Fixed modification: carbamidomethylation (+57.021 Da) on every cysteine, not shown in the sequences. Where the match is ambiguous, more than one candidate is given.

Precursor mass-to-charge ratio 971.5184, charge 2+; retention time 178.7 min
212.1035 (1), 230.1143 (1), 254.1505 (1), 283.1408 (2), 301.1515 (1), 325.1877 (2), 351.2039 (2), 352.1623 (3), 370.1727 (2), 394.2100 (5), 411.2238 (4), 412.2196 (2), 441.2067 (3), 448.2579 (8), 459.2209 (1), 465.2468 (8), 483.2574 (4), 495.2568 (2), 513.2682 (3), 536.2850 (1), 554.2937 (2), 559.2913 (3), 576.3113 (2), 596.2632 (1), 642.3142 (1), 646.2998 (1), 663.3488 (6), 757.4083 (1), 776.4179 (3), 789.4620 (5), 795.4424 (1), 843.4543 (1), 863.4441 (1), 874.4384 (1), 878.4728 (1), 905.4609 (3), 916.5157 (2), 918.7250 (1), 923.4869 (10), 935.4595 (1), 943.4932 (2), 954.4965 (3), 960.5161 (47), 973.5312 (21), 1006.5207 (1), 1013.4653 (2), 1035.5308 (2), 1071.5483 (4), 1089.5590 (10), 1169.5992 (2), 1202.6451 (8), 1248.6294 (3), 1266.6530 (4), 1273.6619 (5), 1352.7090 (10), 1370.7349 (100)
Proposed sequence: AASAASLPALEPSLSQPFGK
Confidence: almost certain, 99%
PTMs: none | Precursor mass error: +0.8 ppm | Matched intensity: 63% | Bonds covered: 11 of 19 | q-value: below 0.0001 | Protein match: Eukaryotic translation intiation factor,putative (BN1205_077200, B6KAY7) | Residues: 384-403 | Taxon: Toxoplasma gondii | Measured neutral mass: 1941.022 Da | Order taken from the database: A1-S3, A5-S6, P8-A9, P12-L14, F18-K20
Peak assignments:
212.1035 1 b3-H2O
230.1143 1 b3
254.1505 1 none
283.1408 2 b4-H2O
301.1515 1 b4
325.1877 2 none
351.2039 2 y3
352.1623 3 none
370.1727 2 none
394.2100 5 none
411.2238 4 PALE internal
412.2196 2 none
441.2067 3 b6-H2O
448.2579 8 y4
459.2209 1 b6
465.2468 8 none
483.2574 4 none
495.2568 2 none
513.2682 3 PSLSQ internal
536.2850 1 none
554.2937 2 b7-H2O
559.2913 3 y5-NH3
576.3113 2 y5
596.2632 1 none
642.3142 1 none
646.2998 1 none
663.3488 6 y6
757.4083 1 none
776.4179 3 none
789.4620 5 none
795.4424 1 none
843.4543 1 none
863.4441 1 none
874.4384 1 none
878.4728 1 none
905.4609 3 none
916.5157 2 none
918.7250 1 none
923.4869 10 none
935.4595 1 none
943.4932 2 y9-NH3
954.4965 3 none
960.5161 47 y9
973.5312 21 none
1006.5207 1 none
1013.4653 2 none
1035.5308 2 none
1071.5483 4 y10-H2O
1089.5590 10 y10
1169.5992 2 none
1202.6451 8 y11
1248.6294 3 none
1266.6530 4 none
1273.6619 5 none
1352.7090 10 none
1370.7349 100 y13

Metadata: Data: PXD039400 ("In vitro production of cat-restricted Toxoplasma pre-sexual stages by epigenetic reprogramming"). Species in the dataset: Homo sapiens and Toxoplasma gondii RH. Enzyme: trypsin. The instrument in this experiment was Q Exactive HF.